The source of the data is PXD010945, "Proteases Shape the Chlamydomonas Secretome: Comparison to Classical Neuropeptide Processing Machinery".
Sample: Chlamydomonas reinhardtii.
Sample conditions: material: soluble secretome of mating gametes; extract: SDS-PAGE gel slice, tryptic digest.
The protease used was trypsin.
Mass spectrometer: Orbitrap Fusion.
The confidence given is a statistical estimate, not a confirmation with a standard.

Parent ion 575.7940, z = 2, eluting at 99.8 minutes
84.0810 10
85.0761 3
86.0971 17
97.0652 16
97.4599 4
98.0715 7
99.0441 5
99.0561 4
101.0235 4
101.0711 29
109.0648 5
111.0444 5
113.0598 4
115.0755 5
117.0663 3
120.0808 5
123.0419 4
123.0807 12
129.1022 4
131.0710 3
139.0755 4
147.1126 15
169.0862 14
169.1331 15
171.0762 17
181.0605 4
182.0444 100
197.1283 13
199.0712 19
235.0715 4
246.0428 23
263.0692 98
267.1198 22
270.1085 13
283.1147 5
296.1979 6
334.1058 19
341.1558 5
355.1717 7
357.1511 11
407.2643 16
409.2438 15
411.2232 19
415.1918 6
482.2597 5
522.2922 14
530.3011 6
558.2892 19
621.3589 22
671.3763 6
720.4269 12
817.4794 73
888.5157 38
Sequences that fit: {"DM[Oxidation]APVVDFLK": "99%"}
PTMs: oxidation on M2
Molecular formula: C52H83N11O16S
Share of listed intensity explained: 58%
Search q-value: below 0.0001
Species: Chlamydomonas reinhardtii
Neutral mass: 1149.573 Da
Peak identities: 84.0810 (K-NH3 immonium); 86.0971 (L/I immonium); 120.0808 (F immonium); 129.1022 (y1-H2O); 147.1126 (y1); 169.1331 (int. PV-CO); 197.1283 (int. PV); 199.0712 (b2-CH4SO); 235.0715 (a2); 263.0692 (b2); 270.1085 (b3-CH4SO); 296.1979 (int. PVV); 334.1058 (b3); 407.2643 (y3); 409.2438 (y7^2+); 411.2232 (int. PVVD); 522.2922 (y4); 558.2892 (int. PVVDF); 621.3589 (y5); 671.3763 (int. PVVDFL); 720.4269 (y6); 817.4794 (y7); 888.5157 (y8)